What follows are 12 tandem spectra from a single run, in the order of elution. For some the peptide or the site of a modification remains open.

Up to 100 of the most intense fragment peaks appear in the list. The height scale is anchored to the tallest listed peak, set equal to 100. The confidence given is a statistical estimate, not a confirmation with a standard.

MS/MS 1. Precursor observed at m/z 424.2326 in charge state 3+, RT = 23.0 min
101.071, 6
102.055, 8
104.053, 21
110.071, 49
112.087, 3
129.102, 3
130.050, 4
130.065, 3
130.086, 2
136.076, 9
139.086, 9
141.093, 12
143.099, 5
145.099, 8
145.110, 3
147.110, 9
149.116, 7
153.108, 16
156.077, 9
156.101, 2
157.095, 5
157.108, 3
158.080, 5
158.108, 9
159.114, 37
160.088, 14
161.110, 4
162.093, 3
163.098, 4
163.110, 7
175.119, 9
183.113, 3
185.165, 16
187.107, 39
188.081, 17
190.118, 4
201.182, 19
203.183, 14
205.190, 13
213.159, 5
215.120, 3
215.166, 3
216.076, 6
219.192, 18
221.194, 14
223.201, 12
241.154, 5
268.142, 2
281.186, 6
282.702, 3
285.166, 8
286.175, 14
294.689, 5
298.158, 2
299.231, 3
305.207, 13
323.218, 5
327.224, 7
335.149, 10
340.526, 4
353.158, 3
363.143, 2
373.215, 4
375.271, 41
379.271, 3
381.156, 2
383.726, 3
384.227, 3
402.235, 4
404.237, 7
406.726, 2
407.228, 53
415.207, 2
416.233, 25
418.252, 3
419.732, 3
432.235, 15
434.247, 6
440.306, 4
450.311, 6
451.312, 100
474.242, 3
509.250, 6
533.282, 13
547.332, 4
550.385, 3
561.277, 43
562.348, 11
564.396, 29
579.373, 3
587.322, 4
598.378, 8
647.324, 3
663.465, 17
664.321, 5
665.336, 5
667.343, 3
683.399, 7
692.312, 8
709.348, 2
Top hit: RQFEMQK[+304.2054]
How sure: 95%
Modified residues: an iTRAQ 8-plex tag on K7
Elemental formula: C48[13C]7H91N16[15N]O15S
Monoisotopic mass: 1269.6806 Da
Bonds covered: 5 of 6
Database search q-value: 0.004
Peaks accounted for: 451.312 = y1, 561.277 = b4, 104.053 = imm M, 432.235 = b3, 533.282 = a4, 562.348 = y2-17, 692.312 = b5, 102.055 = imm E, 285.166 = b2, 404.237 = a3, 101.071 = imm Q, 664.321 = a5, 579.373 = y2, 112.087 = imm R-17, 415.207 = b3-17, 268.142 = b2-17

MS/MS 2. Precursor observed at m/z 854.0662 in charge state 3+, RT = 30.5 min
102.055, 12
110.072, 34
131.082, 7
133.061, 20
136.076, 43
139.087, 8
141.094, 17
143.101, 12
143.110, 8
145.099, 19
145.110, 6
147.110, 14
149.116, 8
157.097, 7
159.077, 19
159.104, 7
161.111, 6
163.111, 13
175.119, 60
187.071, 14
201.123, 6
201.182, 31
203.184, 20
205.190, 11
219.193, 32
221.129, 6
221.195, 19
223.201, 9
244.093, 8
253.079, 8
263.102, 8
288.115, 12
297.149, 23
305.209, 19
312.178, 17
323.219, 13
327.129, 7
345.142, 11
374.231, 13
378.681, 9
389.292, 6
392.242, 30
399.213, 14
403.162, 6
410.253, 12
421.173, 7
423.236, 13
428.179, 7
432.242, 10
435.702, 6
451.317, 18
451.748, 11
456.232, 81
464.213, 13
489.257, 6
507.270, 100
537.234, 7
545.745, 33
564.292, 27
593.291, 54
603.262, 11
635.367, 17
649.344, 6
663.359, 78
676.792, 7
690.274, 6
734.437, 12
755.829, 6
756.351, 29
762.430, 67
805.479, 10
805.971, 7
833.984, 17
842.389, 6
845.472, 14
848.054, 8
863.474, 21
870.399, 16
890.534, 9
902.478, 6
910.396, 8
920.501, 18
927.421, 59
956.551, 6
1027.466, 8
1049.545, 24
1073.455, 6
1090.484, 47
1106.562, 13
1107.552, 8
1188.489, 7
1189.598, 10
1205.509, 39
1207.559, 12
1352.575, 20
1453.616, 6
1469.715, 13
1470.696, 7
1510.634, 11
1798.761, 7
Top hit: [+304.2054]-SN[+0.9840]GVVTGEGTFDYGNYHGSHR selected as M+1
How sure: 90%
Modified residues: an iTRAQ 8-plex tag on the N-terminus and deamidation on N2
Elemental formula: C103[13C]7H159N32[15N]O38
Monoisotopic mass: 2558.1729 Da
Bonds covered: 20 of 20
Peaks accounted for: 507.270 = b2, 456.232 = y4, 663.359 = b4, 762.430 = b5, 175.119 = y1, 927.421 = y8, 593.291 = y5, 1090.484 = y9, 136.076 = imm Y, 1205.509 = y10, 110.072 = imm H, 545.745 = y9^2+, 392.242 = b1, 756.351 = y6, 564.292 = b3, 1049.545 = b8, 297.149 = y5^2+, 863.474 = b6, 1352.575 = y11, 159.077 = int TG, 920.501 = b7, 312.178 = y2, 635.367 = a4, 870.399 = y7, 187.071 = int GE, 399.213 = y3, 845.472 = b6-18, 464.213 = y8^2+, 1106.562 = b9, 1469.715 = b12, 102.055 = imm E, 734.437 = a5, 345.142 = int TGEG, 603.262 = y10^2+, 1510.634 = y13, 1189.598 = b10-18, 378.681 = y6^2+, 910.396 = y8-17, 263.102 = int FD, 244.093 = int GEG, 848.054 = parent-17^3+, 537.234 = y9-17^2+, 131.082 = int TG-28, 1188.489 = y10-17, 157.097 = int GV, 676.792 = y11^2+, 421.173 = int GTFD, 1073.455 = y9-17, 201.123 = int VT, 755.829 = y13^2+, 1453.616 = y12, 489.257 = b2-18, 435.702 = y7^2+

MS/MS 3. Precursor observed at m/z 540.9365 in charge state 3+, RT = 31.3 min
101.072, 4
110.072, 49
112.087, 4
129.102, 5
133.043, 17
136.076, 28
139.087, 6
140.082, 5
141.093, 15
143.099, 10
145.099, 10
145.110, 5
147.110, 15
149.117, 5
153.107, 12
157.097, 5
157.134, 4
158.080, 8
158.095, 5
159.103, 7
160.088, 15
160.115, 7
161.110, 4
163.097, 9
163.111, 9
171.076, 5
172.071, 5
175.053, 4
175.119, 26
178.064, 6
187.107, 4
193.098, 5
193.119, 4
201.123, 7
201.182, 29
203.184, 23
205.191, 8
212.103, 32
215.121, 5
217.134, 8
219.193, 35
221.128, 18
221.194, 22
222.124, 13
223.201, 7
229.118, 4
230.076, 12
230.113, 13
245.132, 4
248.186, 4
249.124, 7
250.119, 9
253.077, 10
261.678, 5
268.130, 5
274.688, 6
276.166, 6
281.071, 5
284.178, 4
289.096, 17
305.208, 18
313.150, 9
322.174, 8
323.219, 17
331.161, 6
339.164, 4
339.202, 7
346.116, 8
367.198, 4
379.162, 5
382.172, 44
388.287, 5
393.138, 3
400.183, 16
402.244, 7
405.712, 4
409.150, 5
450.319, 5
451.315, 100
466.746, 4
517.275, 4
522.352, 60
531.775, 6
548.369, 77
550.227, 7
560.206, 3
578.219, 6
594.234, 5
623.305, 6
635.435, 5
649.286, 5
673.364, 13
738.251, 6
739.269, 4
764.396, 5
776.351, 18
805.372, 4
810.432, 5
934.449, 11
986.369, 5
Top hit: TFC[+57.0215]QGYGGDLAK[+304.2054]
How sure: 99%
Modified residues: carbamidomethylation on C3 and an iTRAQ 8-plex tag on K12
Elemental formula: C64[13C]7H109N18[15N]O22S
Monoisotopic mass: 1619.7920 Da
Bonds covered: 6 of 11
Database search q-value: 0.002
Peaks accounted for: 451.315 = y1, 522.352 = y2, 136.076 = imm Y, 221.128 = a2, 305.208 = cleaved tag, 133.043 = imm C(cam), 230.076 = int GGD, 346.116 = int C[+57.0215]QG, 249.124 = b2, 594.234 = b5, 409.150 = b3, 986.369 = b9, 261.678 = y2^2+, 635.435 = y3, 739.269 = b6-18, 101.072 = imm Q, 393.138 = int YGGD

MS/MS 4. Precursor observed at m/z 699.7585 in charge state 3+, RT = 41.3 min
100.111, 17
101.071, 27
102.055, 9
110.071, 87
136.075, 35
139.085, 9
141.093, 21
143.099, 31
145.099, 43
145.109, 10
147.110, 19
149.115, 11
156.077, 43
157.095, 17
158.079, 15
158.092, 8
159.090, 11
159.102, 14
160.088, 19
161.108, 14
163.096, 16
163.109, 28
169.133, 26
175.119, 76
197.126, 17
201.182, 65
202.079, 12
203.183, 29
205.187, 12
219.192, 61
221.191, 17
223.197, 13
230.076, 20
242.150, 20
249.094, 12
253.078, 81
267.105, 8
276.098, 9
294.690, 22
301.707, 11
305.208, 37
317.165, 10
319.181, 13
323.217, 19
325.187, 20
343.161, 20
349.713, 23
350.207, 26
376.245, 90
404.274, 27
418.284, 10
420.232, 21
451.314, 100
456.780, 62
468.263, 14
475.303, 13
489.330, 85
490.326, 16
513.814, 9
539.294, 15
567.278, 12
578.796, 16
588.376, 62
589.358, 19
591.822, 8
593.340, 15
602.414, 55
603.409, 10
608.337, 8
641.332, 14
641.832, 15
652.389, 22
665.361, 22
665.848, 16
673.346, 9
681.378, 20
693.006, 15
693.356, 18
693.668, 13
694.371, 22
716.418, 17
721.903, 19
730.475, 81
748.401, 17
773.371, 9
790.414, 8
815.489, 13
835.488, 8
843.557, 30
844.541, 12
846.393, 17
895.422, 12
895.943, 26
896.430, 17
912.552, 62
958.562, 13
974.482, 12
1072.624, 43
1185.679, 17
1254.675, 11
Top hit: [+304.2054]-AILQLNN[+0.9840]LPVQHK[+304.2054]
How sure: 70%
Alternatives: [+304.2054]-AILQLN[+0.9840]NLPVQHK[+304.2054] (25%)
These differ only in where the modification sits.
Peaks accounted for for the leading candidate: 451.314 = y1, 376.245 = b1, 110.071 = imm H, 489.330 = b2, 730.475 = b4, 912.552 = y5, 456.780 = y5^2+, 588.376 = y2, 602.414 = b3, 1072.624 = b7, 305.208 = cleaved tag, 843.557 = b5, 101.071 = imm Q, 350.207 = y3-17^2+, 294.690 = y2^2+, 325.187 = int PVQ, 343.161 = int LNN[+0.9840]

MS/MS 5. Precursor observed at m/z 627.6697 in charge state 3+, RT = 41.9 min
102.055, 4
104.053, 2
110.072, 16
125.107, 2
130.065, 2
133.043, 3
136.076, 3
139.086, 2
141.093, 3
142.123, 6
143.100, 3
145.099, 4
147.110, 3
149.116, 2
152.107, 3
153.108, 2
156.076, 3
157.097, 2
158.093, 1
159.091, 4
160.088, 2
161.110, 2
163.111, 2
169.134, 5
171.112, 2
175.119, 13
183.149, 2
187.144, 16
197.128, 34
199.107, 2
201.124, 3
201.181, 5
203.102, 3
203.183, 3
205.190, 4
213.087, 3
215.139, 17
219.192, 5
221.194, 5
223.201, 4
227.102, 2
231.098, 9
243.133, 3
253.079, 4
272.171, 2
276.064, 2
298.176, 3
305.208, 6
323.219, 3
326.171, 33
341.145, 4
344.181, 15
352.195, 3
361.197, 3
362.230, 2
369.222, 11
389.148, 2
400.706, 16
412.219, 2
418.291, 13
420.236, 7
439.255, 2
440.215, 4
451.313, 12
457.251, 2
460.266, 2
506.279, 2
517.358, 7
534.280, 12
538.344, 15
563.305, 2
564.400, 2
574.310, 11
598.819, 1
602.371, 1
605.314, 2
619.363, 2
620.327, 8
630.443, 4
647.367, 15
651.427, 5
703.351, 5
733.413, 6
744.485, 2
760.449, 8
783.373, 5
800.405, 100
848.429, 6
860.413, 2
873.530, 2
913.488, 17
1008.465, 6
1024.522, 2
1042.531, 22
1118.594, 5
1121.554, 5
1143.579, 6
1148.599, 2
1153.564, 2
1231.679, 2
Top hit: [+304.2054]-N[+0.9840]NLILC[+57.0215]DLGGHPPR
How sure: 95%
Alternatives: [+304.2054]-NN[+0.9840]LILC[+57.0215]DLGGHPPR (5%)
These differ only in where the modification sits.
Modified residues: an iTRAQ 8-plex tag on the N-terminus, deamidation on N1 and carbamidomethylation on C6
Elemental formula: C74[13C]7H133N24[15N]O24S
Monoisotopic mass: 1879.9881 Da
Bonds covered: 13 of 13
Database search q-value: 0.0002
Peaks accounted for for the leading candidate: 110.072 = imm H, 647.367 = b3, 175.119 = y1, 534.280 = b2, 369.222 = y3, 620.327 = y6, 760.449 = b4, 420.236 = b1, 848.429 = y8, 1008.465 = y9, 733.413 = y7, 1121.554 = y10, 133.043 = imm C(cam), 352.195 = y3-17, 272.171 = y2, 619.363 = a3, 873.530 = b5, 506.279 = y4, 563.305 = y5, 1148.599 = b7, 412.219 = y11^3+, 158.093 = y1-17

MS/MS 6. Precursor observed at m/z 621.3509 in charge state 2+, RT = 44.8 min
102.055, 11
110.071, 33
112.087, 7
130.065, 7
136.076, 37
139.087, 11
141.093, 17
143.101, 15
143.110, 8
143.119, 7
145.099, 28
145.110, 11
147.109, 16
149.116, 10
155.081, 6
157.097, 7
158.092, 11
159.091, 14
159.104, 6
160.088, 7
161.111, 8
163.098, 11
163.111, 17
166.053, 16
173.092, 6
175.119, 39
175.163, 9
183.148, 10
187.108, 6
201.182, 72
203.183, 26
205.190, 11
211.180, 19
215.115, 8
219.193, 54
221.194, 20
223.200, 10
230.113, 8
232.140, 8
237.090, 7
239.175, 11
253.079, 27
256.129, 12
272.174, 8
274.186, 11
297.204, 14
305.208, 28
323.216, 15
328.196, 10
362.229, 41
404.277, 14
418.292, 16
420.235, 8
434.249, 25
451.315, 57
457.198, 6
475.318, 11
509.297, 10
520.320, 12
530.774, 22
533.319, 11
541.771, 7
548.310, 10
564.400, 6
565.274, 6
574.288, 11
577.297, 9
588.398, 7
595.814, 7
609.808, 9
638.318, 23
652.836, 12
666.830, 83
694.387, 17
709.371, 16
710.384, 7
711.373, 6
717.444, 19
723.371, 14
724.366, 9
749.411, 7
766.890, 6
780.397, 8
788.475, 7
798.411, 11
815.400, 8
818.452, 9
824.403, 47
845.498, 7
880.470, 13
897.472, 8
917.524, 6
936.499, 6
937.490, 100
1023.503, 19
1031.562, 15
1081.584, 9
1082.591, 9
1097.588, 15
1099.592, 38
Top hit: [+304.2054]-GWYSVLGR
How sure: 85%
Modified residues: an iTRAQ 8-plex tag on the N-terminus
Elemental formula: C51[13C]7H88N15[15N]O14
Monoisotopic mass: 1240.6871 Da
Bonds covered: 7 of 7
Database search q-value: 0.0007
Peaks accounted for: 362.229 = b1, 175.119 = y1, 136.076 = imm Y, 694.387 = y6, 159.091 = imm W, 880.470 = y7, 520.320 = a2, 158.092 = y1-17, 798.411 = b4, 548.310 = b2, 328.196 = y3-17, 232.140 = y2, 897.472 = b5, 780.397 = b4-18, 215.115 = y2-17, 112.087 = imm R-17, 711.373 = b3

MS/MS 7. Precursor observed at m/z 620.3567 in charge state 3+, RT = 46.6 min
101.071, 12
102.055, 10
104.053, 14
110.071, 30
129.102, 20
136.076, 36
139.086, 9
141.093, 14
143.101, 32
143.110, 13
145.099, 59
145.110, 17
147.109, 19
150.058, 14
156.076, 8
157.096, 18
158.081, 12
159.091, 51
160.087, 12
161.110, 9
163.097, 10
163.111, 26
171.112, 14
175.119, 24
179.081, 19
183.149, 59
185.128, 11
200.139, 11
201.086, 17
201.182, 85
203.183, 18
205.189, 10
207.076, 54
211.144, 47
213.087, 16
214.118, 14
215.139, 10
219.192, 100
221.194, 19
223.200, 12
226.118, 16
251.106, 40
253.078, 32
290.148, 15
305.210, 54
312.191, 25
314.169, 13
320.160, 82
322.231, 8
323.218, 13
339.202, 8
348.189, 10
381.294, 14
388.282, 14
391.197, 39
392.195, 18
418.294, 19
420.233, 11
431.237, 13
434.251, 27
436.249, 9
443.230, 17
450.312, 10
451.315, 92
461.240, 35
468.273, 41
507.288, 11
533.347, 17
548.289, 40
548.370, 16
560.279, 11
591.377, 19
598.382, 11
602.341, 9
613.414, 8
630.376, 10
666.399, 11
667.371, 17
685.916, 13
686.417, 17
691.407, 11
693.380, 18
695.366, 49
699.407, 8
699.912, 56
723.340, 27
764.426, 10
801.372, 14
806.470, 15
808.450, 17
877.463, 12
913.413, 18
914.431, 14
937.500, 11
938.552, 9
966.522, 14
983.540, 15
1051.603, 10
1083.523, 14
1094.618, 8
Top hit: [+304.2054]-ENFLSAK[+304.2054]PLTM
How sure: 99%
Modified residues: an iTRAQ 8-plex tag on the N-terminus and an iTRAQ 8-plex tag on K7
Elemental formula: C70[13C]14H139N19[15N]2O23S
Monoisotopic mass: 1858.0484 Da
Bonds covered: 8 of 10
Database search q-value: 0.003
Peaks accounted for: 699.912 = b7^2+, 305.210 = cleaved tag, 695.366 = b3, 548.289 = b2, 251.106 = y2, 461.240 = y4, 434.251 = b1, 667.371 = a3, 808.450 = b4, 443.230 = y4-18, 150.058 = y1, 104.053 = imm M, 966.522 = b6, 877.463 = b5-18, 691.407 = b7-17^2+, 102.055 = imm E, 1051.603 = y7

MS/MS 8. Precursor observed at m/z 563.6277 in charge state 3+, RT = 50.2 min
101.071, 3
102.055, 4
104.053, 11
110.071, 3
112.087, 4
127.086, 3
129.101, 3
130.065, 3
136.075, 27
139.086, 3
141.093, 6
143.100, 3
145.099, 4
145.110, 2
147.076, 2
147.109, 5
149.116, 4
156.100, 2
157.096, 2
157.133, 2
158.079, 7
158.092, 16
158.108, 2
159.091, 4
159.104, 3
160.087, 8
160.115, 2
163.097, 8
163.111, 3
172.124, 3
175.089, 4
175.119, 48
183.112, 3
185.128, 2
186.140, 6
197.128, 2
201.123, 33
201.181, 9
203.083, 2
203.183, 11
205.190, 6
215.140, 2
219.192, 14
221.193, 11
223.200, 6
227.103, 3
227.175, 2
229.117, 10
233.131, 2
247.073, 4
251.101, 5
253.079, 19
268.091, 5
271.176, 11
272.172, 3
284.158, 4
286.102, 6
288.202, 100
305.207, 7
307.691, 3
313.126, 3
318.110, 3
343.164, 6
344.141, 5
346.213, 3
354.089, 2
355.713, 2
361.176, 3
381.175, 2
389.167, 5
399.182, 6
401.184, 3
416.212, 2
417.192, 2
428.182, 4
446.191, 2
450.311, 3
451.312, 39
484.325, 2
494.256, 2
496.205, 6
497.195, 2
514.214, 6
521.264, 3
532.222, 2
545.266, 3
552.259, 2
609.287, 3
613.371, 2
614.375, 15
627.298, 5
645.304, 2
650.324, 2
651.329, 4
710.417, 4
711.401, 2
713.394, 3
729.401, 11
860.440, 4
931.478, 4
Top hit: DLDSTILAMDYK[+304.2054]
How sure: 99%
Modified residues: an iTRAQ 8-plex tag on K12
Elemental formula: C67[13C]7H121N16[15N]O25S
Monoisotopic mass: 1687.8645 Da
Bonds covered: 9 of 11
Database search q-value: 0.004
Peaks accounted for: 451.312 = y1, 201.123 = a2, 136.075 = imm Y, 614.375 = y2, 729.401 = y3, 104.053 = imm M, 229.117 = b2, 305.207 = cleaved tag, 514.214 = b5-18, 344.141 = b3, 627.298 = b6-18, 931.478 = y5, 860.440 = y4, 318.110 = int AMD, 307.691 = y2^2+, 417.192 = int LDST, 645.304 = b6, 532.222 = b5

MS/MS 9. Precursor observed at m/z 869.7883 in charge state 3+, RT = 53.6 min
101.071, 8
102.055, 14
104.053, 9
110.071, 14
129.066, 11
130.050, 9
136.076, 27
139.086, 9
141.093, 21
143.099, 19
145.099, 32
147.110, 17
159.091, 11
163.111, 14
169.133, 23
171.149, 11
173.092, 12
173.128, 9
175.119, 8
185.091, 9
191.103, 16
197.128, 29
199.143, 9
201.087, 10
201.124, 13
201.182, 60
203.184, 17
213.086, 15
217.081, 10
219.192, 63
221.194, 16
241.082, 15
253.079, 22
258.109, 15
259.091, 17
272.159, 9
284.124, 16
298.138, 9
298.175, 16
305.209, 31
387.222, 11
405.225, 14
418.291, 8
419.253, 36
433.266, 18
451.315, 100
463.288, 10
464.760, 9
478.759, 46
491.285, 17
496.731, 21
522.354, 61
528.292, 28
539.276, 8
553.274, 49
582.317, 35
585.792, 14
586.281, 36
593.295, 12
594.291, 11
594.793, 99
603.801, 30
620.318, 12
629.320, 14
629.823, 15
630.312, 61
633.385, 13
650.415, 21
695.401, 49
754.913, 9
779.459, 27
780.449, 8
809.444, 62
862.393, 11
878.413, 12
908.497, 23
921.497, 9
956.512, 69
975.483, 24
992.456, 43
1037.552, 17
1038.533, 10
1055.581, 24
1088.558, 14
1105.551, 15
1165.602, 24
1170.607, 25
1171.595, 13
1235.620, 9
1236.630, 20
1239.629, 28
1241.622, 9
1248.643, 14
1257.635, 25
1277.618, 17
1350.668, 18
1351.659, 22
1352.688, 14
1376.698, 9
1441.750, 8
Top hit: [+304.2054]-NYINFVN[+0.9840]SLAGAEEEQAK[+304.2054] selected as M+1
How sure: 90%
Modified residues: an iTRAQ 8-plex tag on the N-terminus, deamidation on N7 and an iTRAQ 8-plex tag on K18
Elemental formula: C101[13C]14H180N28[15N]2O38
Monoisotopic mass: 2605.3485 Da
Bonds covered: 16 of 17
Peaks accounted for: 451.315 = y1, 956.512 = b5, 809.444 = b4, 522.354 = y2, 695.401 = b3, 419.253 = b1, 582.317 = b2, 1239.629 = b8-18, 136.076 = imm Y, 779.459 = y4, 1257.635 = b8, 1170.607 = b7, 1165.602 = y8, 1055.581 = b6, 908.497 = y5, 650.415 = y3, 1236.630 = y9, 1037.552 = y6, 258.109 = int GAE, 102.055 = imm E, 633.385 = y3-17, 272.159 = int SLA, 101.071 = imm Q, 1441.750 = b10

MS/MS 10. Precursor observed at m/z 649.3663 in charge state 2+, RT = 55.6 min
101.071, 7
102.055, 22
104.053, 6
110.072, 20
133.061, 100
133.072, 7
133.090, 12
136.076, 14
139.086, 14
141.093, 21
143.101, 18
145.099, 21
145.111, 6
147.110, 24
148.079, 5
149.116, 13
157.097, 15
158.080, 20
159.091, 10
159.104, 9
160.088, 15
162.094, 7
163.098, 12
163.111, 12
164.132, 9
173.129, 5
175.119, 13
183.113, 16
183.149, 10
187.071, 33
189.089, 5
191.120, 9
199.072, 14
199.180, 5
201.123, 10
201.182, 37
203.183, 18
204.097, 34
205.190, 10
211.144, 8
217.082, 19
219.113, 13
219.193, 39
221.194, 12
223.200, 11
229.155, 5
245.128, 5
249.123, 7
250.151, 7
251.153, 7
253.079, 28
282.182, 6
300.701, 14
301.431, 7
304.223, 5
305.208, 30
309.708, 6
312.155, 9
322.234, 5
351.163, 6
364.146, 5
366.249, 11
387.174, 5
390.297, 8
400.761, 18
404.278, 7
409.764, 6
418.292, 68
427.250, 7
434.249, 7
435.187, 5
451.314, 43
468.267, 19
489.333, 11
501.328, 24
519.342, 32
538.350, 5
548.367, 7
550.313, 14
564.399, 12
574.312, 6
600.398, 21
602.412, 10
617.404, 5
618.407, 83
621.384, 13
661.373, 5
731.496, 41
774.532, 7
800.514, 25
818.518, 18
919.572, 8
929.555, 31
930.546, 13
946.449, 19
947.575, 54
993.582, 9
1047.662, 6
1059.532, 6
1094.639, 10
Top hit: [+304.2054]-LTVLSEFAN
How sure: 99%
Modified residues: an iTRAQ 8-plex tag on the N-terminus
Elemental formula: C52[13C]7H96N13[15N]O18
Monoisotopic mass: 1296.7232 Da
Bonds covered: 8 of 8
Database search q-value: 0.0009
Peaks accounted for: 133.061 = y1, 618.407 = b3, 418.292 = b1, 947.575 = b6, 731.496 = b4, 204.097 = y2, 187.071 = y2-17, 519.342 = b2, 929.555 = b6-18, 800.514 = b5-18, 501.328 = b2-18, 102.055 = imm E, 600.398 = b3-18, 818.518 = b5, 1094.639 = b7, 919.572 = a6, 390.297 = a1, 351.163 = y3, 435.187 = int SEFA, 364.146 = int SEF

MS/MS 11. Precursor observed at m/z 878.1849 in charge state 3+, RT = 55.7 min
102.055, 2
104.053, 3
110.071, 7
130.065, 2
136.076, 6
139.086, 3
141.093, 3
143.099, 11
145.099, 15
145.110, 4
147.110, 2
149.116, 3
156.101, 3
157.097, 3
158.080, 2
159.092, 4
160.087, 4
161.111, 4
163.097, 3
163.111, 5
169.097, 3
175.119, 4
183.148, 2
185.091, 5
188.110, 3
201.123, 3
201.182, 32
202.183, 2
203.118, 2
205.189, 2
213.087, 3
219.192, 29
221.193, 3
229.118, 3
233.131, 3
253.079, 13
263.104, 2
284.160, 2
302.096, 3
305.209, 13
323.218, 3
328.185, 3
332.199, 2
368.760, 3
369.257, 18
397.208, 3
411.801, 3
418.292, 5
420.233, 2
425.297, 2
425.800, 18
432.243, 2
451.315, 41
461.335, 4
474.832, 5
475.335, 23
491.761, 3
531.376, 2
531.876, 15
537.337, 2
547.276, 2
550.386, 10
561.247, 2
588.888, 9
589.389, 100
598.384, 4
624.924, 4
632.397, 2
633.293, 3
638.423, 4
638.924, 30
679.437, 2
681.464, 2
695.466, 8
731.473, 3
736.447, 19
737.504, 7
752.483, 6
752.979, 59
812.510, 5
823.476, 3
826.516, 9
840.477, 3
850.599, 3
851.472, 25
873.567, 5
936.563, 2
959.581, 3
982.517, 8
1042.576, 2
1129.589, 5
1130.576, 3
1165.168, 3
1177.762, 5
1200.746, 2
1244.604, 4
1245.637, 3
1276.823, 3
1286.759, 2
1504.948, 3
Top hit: [+304.2054]-K[+304.2054]IVLDVLDFMNGEVK[+304.2054]
How sure: 99%
Modified residues: an iTRAQ 8-plex tag on the N-terminus, an iTRAQ 8-plex tag on K1 and an iTRAQ 8-plex tag on K15
Elemental formula: C99[13C]21H202N27[15N]3O32S
Monoisotopic mass: 2631.5438 Da
Bonds covered: 12 of 14
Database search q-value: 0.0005
Peaks accounted for: 589.389 = b5^2+, 752.979 = b8^2+, 451.315 = y1, 638.924 = b6^2+, 475.335 = b3^2+, 736.447 = y4, 369.257 = b1^2+, 425.800 = b2^2+, 531.876 = b4^2+, 305.209 = cleaved tag, 550.386 = y2, 826.516 = b9^2+, 695.466 = b7^2+, 737.504 = b1, 1177.762 = b5, 328.185 = int VLD, 1504.948 = b8, 229.118 = int LD, 1276.823 = b6, 104.053 = imm M, 201.123 = int LD-28, 850.599 = b2, 102.055 = imm E

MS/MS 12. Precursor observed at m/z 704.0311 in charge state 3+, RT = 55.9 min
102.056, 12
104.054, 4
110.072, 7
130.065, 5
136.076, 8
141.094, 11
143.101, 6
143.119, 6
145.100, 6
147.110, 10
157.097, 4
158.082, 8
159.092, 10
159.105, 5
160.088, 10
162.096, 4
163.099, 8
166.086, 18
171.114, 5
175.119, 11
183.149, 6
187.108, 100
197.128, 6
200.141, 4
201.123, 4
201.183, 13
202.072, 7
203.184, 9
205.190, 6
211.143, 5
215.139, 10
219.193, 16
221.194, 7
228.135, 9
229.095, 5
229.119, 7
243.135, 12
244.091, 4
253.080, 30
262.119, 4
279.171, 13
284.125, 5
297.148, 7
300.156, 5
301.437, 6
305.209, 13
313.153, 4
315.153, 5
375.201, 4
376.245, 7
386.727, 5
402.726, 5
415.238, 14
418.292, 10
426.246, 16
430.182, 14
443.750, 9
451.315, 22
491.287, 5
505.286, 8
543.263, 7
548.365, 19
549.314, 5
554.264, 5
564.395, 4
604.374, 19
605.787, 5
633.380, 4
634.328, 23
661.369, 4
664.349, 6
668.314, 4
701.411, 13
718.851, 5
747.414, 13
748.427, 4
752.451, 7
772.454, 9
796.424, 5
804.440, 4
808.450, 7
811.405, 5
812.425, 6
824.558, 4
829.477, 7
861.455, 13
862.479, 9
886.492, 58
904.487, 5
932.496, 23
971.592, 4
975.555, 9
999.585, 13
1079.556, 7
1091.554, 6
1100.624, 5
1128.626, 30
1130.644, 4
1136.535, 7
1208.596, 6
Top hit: [+304.2054]-AEEIGGAFENNLNFLPA
How sure: 99%
Modified residues: an iTRAQ 8-plex tag on the N-terminus
Elemental formula: C88[13C]7H144N23[15N]O30
Monoisotopic mass: 2109.0685 Da
Bonds covered: 10 of 16
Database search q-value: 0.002
Peaks accounted for: 187.108 = y2, 634.328 = b3, 932.496 = b7, 747.414 = b4, 305.209 = cleaved tag, 861.455 = b6, 102.056 = imm E, 505.286 = b2, 376.245 = b1, 1079.556 = b8, 1208.596 = b9, 375.201 = int LNF, 804.440 = b5

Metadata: Source organism: Penaeus vannamei. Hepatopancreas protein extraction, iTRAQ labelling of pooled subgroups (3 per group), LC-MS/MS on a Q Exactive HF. Experimental condition: material: hepatopancreas; treatment: white spot syndrome virus infection; time: 12 h post infection. The protease used was trypsin. The instrument in this experiment was Q Exactive HF.